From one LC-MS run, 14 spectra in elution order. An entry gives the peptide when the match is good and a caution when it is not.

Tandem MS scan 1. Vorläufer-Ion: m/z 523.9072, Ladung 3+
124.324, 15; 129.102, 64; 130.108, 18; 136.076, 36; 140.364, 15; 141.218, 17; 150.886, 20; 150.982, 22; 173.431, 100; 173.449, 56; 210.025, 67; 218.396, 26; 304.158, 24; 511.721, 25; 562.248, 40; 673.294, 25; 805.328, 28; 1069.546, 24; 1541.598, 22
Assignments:
562.25	y4
136.08	imm. Y
805.33	y6
304.16	y2
Plausible peptides:
1. KSKEEYDQEEER	fairly confident
Calculated mass: 1568.6954 Da
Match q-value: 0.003
Protein's organism: Mus musculus
Observed mass: 1568.700 Da

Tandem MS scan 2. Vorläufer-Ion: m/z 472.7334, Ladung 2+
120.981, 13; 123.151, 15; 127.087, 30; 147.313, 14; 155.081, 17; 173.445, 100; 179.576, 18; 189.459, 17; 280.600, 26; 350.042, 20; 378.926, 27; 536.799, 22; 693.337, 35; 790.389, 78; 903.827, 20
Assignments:
790.39	y6
693.34	y5
127.09	a2
155.08	b2
Plausible peptides:
1. GPPFNQER	fairly confident
Calculated mass: 943.4512 Da
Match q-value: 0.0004
Protein's organism: Mus musculus
Observed mass: 943.452 Da

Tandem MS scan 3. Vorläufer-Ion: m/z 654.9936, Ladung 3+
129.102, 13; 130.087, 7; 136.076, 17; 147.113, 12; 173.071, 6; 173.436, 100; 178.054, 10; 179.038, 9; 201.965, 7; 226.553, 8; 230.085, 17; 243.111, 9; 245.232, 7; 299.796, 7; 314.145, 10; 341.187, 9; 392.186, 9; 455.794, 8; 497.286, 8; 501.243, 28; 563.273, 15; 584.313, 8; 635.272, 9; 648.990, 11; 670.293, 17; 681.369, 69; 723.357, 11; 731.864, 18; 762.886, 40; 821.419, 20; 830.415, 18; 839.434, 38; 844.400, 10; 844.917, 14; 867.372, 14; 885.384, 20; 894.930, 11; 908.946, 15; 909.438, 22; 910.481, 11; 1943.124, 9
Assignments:
762.89	b13^2
501.24	b4
821.42	y7-NH3
731.86	y12^2
136.08	imm. Y
908.95	b15^2
563.27	b9^2
129.10	y1-H2O
147.11	y1
723.36	y12-NH3^2
648.99	precursor-H2O^3
894.93	y15-H2O^2
844.40	b14^2
130.09	y1-NH3
Plausible peptides:
1. RTQDQRPQDVVSNYEK	fairly confident
Calculated mass: 1961.9555 Da
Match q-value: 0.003
Protein's organism: Mus musculus
Observed mass: 1961.959 Da

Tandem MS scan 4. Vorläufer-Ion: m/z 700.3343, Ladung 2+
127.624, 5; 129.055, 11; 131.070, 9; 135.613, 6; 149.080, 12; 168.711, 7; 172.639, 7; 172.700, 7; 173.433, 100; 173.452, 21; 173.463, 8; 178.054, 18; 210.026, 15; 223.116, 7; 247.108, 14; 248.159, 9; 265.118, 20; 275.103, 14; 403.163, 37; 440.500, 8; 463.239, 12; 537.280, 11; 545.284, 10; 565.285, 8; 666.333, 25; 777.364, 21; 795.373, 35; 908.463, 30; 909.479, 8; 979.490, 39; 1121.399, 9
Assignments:
979.49	y9
403.16	b3-H2O
795.37	y7
908.46	y8
666.33	y6
777.36	y7-H2O
265.12	a2
275.10	b2-H2O
545.28	y10-H2O^2
248.16	y2
565.29	y5
Plausible peptides:
1. EYQALETSETTK	confident
Calculated mass: 1398.6515 Da
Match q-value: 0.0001
Protein's organism: Mus musculus
Observed mass: 1398.654 Da

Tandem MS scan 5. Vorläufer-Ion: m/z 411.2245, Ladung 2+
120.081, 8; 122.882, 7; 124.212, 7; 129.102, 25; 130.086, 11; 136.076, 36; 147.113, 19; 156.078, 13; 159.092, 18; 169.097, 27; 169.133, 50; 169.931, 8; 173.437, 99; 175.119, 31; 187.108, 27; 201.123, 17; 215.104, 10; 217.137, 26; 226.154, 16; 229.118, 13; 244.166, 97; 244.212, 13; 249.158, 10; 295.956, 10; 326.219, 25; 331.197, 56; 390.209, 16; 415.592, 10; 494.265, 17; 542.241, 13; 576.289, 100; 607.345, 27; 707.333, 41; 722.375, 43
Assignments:
244.17	y2
331.20	y3
722.38	y6
136.08	imm. Y
607.35	y5
187.11	a2
129.10	y1-H2O
147.11	y1
494.27	y4
226.15	y2-H2O
130.09	y1-NH3
215.10	b2
Plausible peptides:
1. VDLYSPK	confident
Calculated mass: 820.4331 Da
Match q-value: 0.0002
Observed mass: 820.434 Da

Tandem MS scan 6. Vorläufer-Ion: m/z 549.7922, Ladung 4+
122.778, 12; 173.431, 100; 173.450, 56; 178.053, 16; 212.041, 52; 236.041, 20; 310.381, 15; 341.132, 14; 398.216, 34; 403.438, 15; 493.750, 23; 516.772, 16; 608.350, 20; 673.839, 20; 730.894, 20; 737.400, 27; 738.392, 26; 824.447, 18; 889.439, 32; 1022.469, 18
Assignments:
398.22	b4
737.40	b7
608.35	b6
673.84	y12^2
824.45	y7
516.77	y9^2
Plausible peptides:
1. RPSGPIELGAWHAQHSVTPR	fairly confident
Calculated mass: 2195.1348 Da
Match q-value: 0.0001
Protein's organism: Mus musculus
Observed mass: 2195.140 Da

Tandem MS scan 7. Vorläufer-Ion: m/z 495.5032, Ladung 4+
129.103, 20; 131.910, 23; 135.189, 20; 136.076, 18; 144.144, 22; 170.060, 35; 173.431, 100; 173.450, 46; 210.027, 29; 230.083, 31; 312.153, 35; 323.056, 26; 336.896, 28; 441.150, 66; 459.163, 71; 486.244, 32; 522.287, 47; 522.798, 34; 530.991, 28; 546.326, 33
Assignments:
522.29	y9^2
312.15	y5^2
486.24	y4
Plausible peptides:
1. WETPVDHAPPLLHHSSR	tentative
Observed mass: 1977.984 Da

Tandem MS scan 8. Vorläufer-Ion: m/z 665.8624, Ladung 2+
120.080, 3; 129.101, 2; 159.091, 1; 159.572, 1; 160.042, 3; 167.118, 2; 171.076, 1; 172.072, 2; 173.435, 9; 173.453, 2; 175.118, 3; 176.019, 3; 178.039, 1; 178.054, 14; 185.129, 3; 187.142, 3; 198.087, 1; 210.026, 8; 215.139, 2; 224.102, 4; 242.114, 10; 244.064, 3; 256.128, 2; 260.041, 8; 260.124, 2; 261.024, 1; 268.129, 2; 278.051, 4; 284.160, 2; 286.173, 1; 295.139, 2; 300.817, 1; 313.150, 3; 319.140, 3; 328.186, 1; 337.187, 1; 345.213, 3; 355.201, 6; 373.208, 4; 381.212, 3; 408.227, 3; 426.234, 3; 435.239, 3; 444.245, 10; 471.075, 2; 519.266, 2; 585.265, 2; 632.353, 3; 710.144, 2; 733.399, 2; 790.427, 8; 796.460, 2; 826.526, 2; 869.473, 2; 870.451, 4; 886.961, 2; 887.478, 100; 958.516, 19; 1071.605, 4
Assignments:
887.48	y8
958.52	y9
242.11	b3-H2O
444.25	b5
790.43	y7
355.20	b4-H2O
870.45	y8-NH3
1071.61	y10
373.21	b4
426.23	b5-H2O
187.14	internal-TL-CO
345.21	a4
175.12	y1
632.35	y5
435.24	y8-H2O^2
185.13	internal-LA
733.40	y6
260.12	b3
215.14	internal-TL
869.47	y8-H2O
519.27	y4
256.13	internal-PGT
Plausible peptides:
1. ASTLAPGTLC[+57.0215]LAR	confident
Calculated mass: 1329.7075 Da
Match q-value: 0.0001
Protein's organism: Mus musculus
Observed mass: 1329.710 Da

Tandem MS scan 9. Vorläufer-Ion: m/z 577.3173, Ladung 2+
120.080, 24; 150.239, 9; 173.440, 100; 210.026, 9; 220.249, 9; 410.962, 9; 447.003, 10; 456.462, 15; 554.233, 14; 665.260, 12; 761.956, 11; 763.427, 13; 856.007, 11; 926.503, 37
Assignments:
926.50	y7
120.08	imm. F
763.43	y6
Plausible peptides:
1. VQYFNEILK	fairly confident
Calculated mass: 1152.6179 Da
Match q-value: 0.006
Protein's organism: Mus musculus
Observed mass: 1152.620 Da

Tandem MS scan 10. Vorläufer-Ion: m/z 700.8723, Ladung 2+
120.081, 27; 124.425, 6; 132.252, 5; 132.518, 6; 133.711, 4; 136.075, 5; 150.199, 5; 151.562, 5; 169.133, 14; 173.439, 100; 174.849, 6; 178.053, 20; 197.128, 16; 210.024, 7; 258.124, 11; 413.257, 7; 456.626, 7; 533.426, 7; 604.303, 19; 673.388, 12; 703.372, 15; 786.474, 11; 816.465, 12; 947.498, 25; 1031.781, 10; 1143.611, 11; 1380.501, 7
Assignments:
947.50	y10
604.30	y7
703.37	y8
816.47	y9
1143.61	y12
258.12	b2
Plausible peptides:
1. AWPVMLVGNAGTGK	fairly confident
Calculated mass: 1399.7282 Da
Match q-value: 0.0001
Protein's organism: Mus musculus
Observed mass: 1399.730 Da

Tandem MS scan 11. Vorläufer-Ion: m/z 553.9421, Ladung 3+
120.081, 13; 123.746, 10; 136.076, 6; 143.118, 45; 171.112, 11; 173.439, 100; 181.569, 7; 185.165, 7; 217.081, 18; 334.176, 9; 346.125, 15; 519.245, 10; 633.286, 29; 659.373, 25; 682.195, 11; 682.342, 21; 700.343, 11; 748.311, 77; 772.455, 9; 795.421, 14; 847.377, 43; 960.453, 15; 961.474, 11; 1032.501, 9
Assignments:
748.31	y6
143.12	a2
847.38	y7
633.29	y5
682.34	b7-H2O
217.08	internal-TD
960.45	y8
346.13	internal-TDE
795.42	b8-H2O
171.11	b2
700.34	b7
519.25	y4
Plausible peptides:
1. GLTDELALVDNNEEK	fairly confident
Calculated mass: 1658.7999 Da
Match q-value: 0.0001
Protein's organism: Mus musculus
Observed mass: 1658.804 Da

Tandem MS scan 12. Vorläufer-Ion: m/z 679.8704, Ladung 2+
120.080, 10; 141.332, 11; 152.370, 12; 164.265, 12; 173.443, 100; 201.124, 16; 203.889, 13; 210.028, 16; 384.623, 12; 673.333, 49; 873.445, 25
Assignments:
673.33	y5
873.45	y7
201.12	b2
Plausible peptides:
1. LSVSVSLPNEWK	fairly confident
Calculated mass: 1357.7242 Da
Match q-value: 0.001
Protein's organism: Mus musculus
Observed mass: 1357.726 Da

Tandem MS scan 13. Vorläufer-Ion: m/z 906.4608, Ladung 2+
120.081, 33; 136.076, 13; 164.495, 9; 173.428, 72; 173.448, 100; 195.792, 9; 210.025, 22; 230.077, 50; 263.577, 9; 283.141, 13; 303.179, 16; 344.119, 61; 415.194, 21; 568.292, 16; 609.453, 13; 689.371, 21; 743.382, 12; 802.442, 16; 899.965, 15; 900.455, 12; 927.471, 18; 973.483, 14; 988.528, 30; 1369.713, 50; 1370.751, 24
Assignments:
344.12	b3
1369.71	y11
230.08	b2
988.53	y7
689.37	y5
415.19	internal-IWD
802.44	y6
283.14	internal-PNA
Plausible peptides:
1. NDNVPNAVWIWDIQK	fairly confident
Calculated mass: 1810.9002 Da
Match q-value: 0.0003
Protein's organism: Mus musculus
Observed mass: 1810.907 Da

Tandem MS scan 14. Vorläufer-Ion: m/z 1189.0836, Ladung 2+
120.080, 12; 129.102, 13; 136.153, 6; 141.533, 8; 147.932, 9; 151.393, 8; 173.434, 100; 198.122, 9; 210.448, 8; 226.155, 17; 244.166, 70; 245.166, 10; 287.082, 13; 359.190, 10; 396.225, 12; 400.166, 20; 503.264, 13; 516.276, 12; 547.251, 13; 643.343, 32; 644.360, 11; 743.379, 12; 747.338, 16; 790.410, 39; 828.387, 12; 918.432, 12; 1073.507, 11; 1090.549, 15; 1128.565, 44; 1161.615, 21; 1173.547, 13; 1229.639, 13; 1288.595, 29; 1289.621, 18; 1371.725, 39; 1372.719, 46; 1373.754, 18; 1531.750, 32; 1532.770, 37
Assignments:
244.17	y2
1372.72	y13+i
790.41	y7
1371.73	y13
643.34	y6
1531.75	y14
400.17	b4-H2O
226.16	y2-H2O
747.34	b7
1090.55	y10
129.10	y1-H2O
396.23	internal-PLAN
828.39	b8-H2O
120.08	imm. F
1073.51	y10-NH3
245.17	y2+i
359.19	y3
Plausible peptides:
1. IGC[+57.0215]SLSEVC[+57.0215]PLANSVFGNLDPK	fairly confident
Calculated mass: 2376.1454 Da
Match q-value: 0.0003
Protein's organism: Mus musculus
Observed mass: 2376.153 Da

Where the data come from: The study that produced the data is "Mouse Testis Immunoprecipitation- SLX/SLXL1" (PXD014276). The sample was prepared from Mus musculus. Testis lysate IP with SLX/SLXL1 antibody on protein A Dynabeads, on-bead trypsin digestion, C18 desalting, nano LC (C18 50 cm, 180 min gradient), Orbitrap Fusion, data-dependent CID. Recorded for this sample: material: testis lysate; treatment: SLX/SLXL1 antibody immunoprecipitation. Proteolysis was carried out with trypsin. The technique used to fragment the peptides was HCD.